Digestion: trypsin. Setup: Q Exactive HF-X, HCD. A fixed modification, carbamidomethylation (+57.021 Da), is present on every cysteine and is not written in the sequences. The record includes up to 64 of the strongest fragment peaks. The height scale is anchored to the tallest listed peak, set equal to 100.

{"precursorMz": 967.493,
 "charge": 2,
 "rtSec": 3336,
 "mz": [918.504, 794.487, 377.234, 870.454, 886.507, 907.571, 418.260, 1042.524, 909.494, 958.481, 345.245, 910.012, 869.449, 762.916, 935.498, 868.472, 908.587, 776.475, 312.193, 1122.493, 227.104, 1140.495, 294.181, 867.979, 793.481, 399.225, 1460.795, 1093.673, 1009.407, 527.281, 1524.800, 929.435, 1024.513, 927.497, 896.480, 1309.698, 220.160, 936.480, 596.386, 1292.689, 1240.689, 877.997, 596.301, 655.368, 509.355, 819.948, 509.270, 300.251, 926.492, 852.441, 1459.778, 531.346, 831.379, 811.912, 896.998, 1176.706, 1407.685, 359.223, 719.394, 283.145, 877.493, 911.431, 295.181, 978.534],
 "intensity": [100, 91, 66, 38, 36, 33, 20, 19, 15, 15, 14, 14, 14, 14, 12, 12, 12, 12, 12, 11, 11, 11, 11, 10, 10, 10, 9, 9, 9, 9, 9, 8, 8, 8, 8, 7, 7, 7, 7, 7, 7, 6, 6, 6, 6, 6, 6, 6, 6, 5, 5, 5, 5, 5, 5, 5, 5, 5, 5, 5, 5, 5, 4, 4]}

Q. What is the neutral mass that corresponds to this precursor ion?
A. 1932.971 Da, found by subtracting 1.00728 from the m/z and multiplying the difference by 2.

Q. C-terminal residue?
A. Lysine (K)

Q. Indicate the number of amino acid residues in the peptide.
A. 17 amino acid residues.

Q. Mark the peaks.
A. y(3) +PEK(+4.03) at 377.234 | y(4) +K(+4.03) at 509.355 | y(5) +S at 596.386 | y(7) +PT at 794.487 | y(8) +L at 907.571 | y(10) +SV at 1093.673 | y(14)++ at 811.912 | b(3) +TPL at 312.193 | b(4) +S at 399.225 | b(5) +Q at 527.281 | b(10) at 1140.495 | y(3)-H2O at 359.223 | y(7)-H2O at 776.475 | y(11)-CH4SO at 1176.706 | y(12)-H3PO4++ at 655.368 | y(13)-H3PO4++ at 719.394 | y(14)-H3PO4++ at 762.916 | y(16)-H3PO4++ at 867.979 | b(3)-H2O at 294.181 | b(5)-H2O at 509.270 | b(6)-H3PO4 at 596.301 | b(9)-H3PO4 at 929.435 | b(9)-H2O at 1009.407 | b(10)-H3PO4 at 1042.524 | b(10)-H2O at 1122.493 | b(14)-H3PO4 at 1459.778 | precursor-H3PO4++ at 918.504 | precursor-CH4SO++ at 935.498 | precursor-H2O++ at 958.481 | internal-SK(+4.03) at 220.160 | internal-PE at 227.104 | internal-PTSK(+4.03) at 418.260

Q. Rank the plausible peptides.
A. TPLSQS(+79.97)M(+15.99)SVLPTSK(+4.03)PEK(+4.03)
P(correct): 98%

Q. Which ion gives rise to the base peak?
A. For m/z 918.504, the assignment is precursor-H3PO4++: the whole peptide after loss of phosphoric acid.

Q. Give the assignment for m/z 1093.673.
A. m/z 1093.673: y(10), the last 10 residues (SVLPTSKPEK), charge 1+.

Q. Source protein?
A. Rab11 family-interacting protein 1 (RAB11FIP1, Q6WKZ4), residues 229 to 245.